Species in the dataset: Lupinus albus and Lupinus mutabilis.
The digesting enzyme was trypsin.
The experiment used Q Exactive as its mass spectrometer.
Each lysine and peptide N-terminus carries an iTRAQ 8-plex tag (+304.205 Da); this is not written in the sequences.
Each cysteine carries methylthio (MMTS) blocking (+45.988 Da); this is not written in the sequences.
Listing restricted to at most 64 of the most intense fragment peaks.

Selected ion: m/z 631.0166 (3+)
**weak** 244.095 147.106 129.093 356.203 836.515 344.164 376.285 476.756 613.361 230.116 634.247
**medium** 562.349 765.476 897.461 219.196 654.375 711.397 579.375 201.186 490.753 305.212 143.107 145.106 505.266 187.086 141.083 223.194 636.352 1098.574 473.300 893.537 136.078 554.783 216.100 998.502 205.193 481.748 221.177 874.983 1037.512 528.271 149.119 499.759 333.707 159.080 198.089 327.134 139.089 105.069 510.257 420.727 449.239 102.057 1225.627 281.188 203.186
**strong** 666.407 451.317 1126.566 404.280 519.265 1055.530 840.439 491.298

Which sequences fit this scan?
VSYGEGTGAVSQK
Assignment confidence: very high

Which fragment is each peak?
136.078  immonium Y
305.212  whole tag
333.707  y_3^2+
376.285  a_1
404.280  b_1
451.317  y_1
473.300  b_2-18
562.349  y_2-17
579.375  y_2
654.375  b_3
666.407  y_3
711.397  b_4
765.476  y_4
836.515  y_5
840.439  b_5
893.537  y_6
897.461  b_6
998.502  b_7
1037.512  b_8-18
1055.530  b_8
1098.574  a_9
1126.566  b_9
1225.627  b_10